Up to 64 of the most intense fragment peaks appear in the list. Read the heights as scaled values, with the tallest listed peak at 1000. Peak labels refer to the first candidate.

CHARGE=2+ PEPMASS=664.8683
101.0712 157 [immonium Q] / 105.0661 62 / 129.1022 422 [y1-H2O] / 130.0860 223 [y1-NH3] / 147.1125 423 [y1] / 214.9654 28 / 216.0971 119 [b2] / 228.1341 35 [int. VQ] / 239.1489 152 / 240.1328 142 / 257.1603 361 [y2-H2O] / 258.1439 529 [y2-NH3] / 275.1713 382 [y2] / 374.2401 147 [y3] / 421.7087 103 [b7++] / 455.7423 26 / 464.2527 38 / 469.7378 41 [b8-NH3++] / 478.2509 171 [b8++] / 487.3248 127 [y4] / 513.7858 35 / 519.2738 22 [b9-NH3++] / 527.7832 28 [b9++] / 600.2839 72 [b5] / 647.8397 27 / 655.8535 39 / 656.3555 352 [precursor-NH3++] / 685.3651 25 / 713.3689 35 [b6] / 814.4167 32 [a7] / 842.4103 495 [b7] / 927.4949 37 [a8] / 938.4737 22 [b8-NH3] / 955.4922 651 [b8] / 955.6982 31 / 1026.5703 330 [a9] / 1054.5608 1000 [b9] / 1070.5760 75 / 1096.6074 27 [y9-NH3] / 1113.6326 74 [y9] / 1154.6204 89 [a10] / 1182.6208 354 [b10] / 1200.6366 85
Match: SQNNRLELVQK
Assignment confidence: 98%
Formula: C55H97N19O19; Precursor error: +0.9 ppm; Explained intensity: 90%; Protein's organism: Nasonia vitripennis; Measured neutral mass: 1327.722 Da

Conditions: Sample species: Nasonia vitripennis. Digestion was done with trypsin. For these measurements the instrument was Q Exactive HF.